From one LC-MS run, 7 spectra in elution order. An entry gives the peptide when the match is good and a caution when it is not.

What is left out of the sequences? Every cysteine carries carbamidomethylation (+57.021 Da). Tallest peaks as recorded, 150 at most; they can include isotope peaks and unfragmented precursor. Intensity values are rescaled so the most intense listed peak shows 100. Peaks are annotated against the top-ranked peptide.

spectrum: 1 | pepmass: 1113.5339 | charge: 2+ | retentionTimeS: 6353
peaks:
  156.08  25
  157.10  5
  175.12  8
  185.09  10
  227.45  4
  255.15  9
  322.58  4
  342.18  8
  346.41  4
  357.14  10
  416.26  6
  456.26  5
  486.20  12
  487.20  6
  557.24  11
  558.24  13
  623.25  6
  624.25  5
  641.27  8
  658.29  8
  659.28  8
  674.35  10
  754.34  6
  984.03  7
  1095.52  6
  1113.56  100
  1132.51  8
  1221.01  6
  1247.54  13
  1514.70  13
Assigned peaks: y1 175.12, y4 416.26, y6 674.35, y10 1132.51, y11 1247.54, y14 1514.70
Assignment: VAPSPSGNGPIDDVEDEEAAVR as its M+2 isotope [70%] / VAPSPSGN(+0.98)GPIDDVEDEEAAVR as its M+1 isotope [20%]

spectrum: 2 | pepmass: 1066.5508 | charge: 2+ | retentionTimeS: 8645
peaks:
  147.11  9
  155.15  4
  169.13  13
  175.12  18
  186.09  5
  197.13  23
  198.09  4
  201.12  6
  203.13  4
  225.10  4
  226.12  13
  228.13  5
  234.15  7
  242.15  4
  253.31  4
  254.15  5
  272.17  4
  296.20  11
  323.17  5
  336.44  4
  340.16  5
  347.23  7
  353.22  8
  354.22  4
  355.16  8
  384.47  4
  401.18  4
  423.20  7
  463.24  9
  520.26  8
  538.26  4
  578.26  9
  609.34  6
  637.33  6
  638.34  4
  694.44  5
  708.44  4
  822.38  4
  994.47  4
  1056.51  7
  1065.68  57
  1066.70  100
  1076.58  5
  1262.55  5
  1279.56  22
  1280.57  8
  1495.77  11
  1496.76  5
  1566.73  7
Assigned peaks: y1 147.11, y3 347.23, y9 1056.51, y13 1495.77, b3 323.17, b5 538.26, b6 637.33, b10 1076.58, b5-18 520.26, a6 609.34, b6 isotope 638.34, y13 isotope 1496.76
Assignment: PPQNTVPTLQPEQSMHSLK [85%]
Modified residues: none | Monoisotopic mass: 2131.0732 Da | Error: +6.5 ppm

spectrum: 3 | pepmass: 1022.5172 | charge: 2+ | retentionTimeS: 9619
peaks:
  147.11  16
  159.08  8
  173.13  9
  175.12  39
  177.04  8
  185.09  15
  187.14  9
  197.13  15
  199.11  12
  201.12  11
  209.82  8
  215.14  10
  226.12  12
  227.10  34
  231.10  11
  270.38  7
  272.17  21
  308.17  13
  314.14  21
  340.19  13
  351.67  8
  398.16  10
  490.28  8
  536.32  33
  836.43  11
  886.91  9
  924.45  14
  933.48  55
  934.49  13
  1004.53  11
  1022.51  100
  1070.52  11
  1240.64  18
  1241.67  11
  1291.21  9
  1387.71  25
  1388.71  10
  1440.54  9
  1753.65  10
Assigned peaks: y1 175.12, y4 536.32, y7 836.43, y8 933.48, y11 1240.64, y12 1387.71, b2 231.10, p^2 1022.51, int(GLH) 308.17, int(ESP) 314.14, int(PNAD) 398.16, y8 isotope 934.49, y12 isotope 1388.71
Assignment: TESPEIFGLHPNADITFR [90%]
Modified residues: none | Monoisotopic mass: 2043.0062 Da | Error: +6.7 ppm

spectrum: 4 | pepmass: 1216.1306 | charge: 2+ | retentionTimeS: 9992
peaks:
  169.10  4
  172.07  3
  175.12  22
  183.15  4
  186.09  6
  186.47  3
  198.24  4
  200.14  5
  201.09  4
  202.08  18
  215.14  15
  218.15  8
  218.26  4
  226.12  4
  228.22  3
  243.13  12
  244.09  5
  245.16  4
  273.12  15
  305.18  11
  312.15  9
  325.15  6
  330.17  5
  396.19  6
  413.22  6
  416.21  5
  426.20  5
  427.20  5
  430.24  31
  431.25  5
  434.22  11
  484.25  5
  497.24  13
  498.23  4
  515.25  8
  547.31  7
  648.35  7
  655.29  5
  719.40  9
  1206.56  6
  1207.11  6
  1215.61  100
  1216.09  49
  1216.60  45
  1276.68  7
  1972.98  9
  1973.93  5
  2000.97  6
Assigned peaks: y2 218.15, y3 305.18, y4 434.22, y5 547.31, y6 648.35, y7 719.40, b2 243.13, b3 330.17, b5 515.25, y2-18 200.14, y4-18 416.21, b3-18 312.15, b4-18 426.20, b5-18 497.24, a2 215.14, p-17^2 1207.11, int(GN) 172.07, int(NA) 186.09, int(SN) 202.08, int(SNA) 273.12, int(QGNI) 413.22
Assignment: ELSNAQGNILDNSELIATLESAK as its M+1 isotope [65%] / ELSNAQGNILDN(+0.98)SELIATLESAK [20%]

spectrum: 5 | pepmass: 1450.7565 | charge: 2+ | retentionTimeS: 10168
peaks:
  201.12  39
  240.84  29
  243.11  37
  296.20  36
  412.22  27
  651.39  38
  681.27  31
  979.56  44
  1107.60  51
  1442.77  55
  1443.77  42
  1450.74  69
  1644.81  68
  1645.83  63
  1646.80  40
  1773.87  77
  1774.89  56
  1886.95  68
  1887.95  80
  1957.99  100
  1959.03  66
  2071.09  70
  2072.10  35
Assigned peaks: y5 651.39, y8 979.56, y9 1107.60, y12 1442.77, y14 1644.81, y15 1773.87, y16 1886.95, y17 1957.99, y18 2071.09, b2 201.12, b3-18 296.20, int(NQ) 243.11, y12 isotope 1443.77, y16 isotope 1887.95, y18 isotope 2072.10
Assignment: LSLASDNQLALESDTAYQNLTTVYLR as its M+1 isotope [85%]
Modified residues: none | Monoisotopic mass: 2898.4611 Da

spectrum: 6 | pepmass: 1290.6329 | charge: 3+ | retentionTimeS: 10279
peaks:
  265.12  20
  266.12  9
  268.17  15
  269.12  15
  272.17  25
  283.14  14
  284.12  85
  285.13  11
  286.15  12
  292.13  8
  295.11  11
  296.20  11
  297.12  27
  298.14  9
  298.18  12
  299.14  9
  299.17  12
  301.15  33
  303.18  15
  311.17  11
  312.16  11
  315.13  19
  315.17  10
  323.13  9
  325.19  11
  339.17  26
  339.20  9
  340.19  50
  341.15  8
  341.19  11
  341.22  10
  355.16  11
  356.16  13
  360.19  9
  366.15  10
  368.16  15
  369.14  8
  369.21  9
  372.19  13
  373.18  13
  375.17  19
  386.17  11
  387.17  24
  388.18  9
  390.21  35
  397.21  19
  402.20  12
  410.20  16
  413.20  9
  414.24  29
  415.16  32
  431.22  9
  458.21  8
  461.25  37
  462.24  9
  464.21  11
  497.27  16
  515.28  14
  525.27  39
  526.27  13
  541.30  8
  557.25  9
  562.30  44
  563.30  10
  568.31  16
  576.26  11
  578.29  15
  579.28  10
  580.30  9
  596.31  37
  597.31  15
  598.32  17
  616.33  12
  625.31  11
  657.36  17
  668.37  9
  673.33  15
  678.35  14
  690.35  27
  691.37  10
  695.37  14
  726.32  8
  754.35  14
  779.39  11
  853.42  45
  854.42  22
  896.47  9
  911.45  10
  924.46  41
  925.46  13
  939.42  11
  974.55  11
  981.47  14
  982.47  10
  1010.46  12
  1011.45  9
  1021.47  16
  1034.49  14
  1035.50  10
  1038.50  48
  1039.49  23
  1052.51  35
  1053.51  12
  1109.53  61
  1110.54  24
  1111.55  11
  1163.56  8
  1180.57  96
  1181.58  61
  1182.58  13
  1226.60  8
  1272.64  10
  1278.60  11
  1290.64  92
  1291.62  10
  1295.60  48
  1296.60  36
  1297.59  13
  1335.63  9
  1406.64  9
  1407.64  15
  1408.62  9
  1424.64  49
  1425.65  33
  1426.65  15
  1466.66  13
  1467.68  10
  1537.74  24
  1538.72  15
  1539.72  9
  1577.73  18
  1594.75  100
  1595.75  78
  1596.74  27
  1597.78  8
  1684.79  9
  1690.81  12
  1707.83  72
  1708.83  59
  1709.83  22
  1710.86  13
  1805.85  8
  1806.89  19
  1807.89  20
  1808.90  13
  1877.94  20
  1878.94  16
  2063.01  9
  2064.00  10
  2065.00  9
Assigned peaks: y2 303.18, y3 390.21, y4 461.25, y5 562.30, y6 690.35, y7 853.42, y8 924.46, y9 1038.50, y10 1109.53, y11 1180.57, y12 1295.60, y13 1424.64, y14 1537.74, y15 1594.75, y16 1707.83, y17 1806.89, y18 1877.94, y20 2063.01, b3 301.15, b4 402.20, b5 515.28, b6 616.33, b7 779.39, b9 981.47, b10 1052.51, b12 1278.60, b13 1335.63, b14 1466.66, b17 1805.85, y2-17 286.15, y3-17 373.18, y6-17 673.33, y9-17 1021.47, y11-17 1163.56, y13-18 1406.64, y15-17 1577.73, y16-17 1690.81, b3-18 283.14, b3-17 284.12, b5-18 497.27, b6-18 598.32, b10-18 1034.49, int(TY) 265.12, int(YQ) 292.13, int(YM) 295.11, int(EGQ-18) 297.12, int(QAV) 299.17, int(EGQ) 315.13, int(PLE) 340.19, int(AVLG) 341.22, int(APEG) 355.16, int(EGQA) 386.17, int(PLEG) 397.21, int(PEGM) 415.16, int(DTLT) 431.22, int(AYQT) 464.21, int(PLEGQ) 525.27, int(PLEGQA) 596.31, b3-17 isotope 285.13, y4 isotope 462.24, int(PLEGQ) isotope 526.27, y5 isotope 563.30, int(PLEGQA) isotope 597.31, y7 isotope 854.42, y8 isotope 925.46, b10-18 isotope 1035.50, y9 isotope 1039.49, b10 isotope 1053.51, y10 isotope 1110.54, y10 2nd isotope 1111.55, y11 isotope 1181.58, y11 2nd isotope 1182.58, y12 isotope 1296.60, y12 2nd isotope 1297.59, y13-18 isotope 1407.64, y13 isotope 1425.65, y13 2nd isotope 1426.65, y15 isotope 1595.75, y15 2nd isotope 1596.74, y16 isotope 1708.83, y16 2nd isotope 1709.83, y17 isotope 1807.89, y17 2nd isotope 1808.90, y18 isotope 1878.94
Assignment: GKDTLTYMAAPEGMPLEGQAVLGLEDAANAYQTASQR as its M+2 isotope [98%]
Modified residues: none | Monoisotopic mass: 3866.8455 Da

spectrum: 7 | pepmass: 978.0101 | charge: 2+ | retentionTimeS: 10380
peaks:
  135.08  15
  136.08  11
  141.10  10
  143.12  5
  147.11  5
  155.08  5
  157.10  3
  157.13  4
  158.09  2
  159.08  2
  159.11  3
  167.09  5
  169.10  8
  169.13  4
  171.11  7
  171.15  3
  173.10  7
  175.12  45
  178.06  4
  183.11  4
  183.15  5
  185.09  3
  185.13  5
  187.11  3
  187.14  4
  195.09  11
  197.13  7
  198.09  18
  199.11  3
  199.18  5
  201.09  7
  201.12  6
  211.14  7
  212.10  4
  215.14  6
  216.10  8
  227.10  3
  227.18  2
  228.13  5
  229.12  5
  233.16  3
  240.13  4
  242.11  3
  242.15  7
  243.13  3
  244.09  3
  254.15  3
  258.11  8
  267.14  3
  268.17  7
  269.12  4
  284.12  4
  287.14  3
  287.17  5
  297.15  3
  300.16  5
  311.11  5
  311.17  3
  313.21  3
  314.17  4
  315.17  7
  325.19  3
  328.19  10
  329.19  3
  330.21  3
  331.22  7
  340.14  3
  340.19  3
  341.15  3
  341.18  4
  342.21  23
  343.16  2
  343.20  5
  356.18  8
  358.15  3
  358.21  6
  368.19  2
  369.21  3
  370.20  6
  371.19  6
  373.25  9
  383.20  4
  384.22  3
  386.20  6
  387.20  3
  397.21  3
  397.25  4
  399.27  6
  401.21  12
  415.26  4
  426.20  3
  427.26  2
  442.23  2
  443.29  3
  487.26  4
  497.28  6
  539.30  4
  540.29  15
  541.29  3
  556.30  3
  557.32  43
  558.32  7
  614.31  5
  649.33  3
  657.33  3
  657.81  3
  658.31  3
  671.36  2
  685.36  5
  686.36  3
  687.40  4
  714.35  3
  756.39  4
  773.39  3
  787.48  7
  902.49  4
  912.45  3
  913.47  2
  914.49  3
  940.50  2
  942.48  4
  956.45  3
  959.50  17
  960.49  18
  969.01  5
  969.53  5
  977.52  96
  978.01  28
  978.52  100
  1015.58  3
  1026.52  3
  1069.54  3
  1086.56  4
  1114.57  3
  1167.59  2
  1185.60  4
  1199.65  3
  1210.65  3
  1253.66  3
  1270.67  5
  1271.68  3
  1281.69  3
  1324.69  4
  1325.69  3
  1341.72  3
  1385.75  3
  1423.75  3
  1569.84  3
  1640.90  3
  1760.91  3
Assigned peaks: y1 175.12, y2 331.22, y4 557.32, y6 773.39, y9 1086.56, y10 1199.65, y11 1270.67, y12 1341.72, y12^2 671.36, y14 1569.84, b3 216.10, b4 315.17, b5 386.20, b7 614.31, b8 685.36, b9 756.39, y1-17 158.09, y2-18 313.21, y4-18 539.30, y4-17 540.29, y8-17 956.45, y9-17 1069.54, y11-17 1253.66, y12-17 1324.69, y13-17 1423.75, y18-18^2 940.50, b3-18 198.09, b4-18 297.15, b5-18 368.19, a4 287.17, a5 358.21, p-18^2 969.01, p^2 978.01, int(AVA) 242.15, int(VAE) 300.16, int(LAE) 314.17, int(AVAE) 371.19, int(PER) 383.20, int(ILAE) 427.26, y4 isotope 558.32, y11 isotope 1271.68, y12-17 isotope 1325.69
Assignment: GSAVAEVAAILAETDPERR [99%]
Modified residues: none | Monoisotopic mass: 1954.0120 Da | Error: -3.2 ppm

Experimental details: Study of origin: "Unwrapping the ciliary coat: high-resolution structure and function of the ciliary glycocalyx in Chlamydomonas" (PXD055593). The sample was taken from Chlamydomonas reinhardtii. The study characterises the ciliary glycocalyx of Chlamydomonas reinhardtii, whose main component is the mucin-like glycoprotein FMG1B, using cryo-EM, cryo-ET and proteomics, and compares wild type with fmg1b and fmg1a-fmg1b mutants. The runs deposited here are in-source CID LC-MS/MS analyses of isolated cilia from the wild-type strain, used to identify N-glycosites of FMG1B. Sample conditions: strain: M32; genotype: wild type; material: isolated cilia. Cleavage enzyme: trypsin. Instrument and fragmentation method: Q Exactive HF, HCD.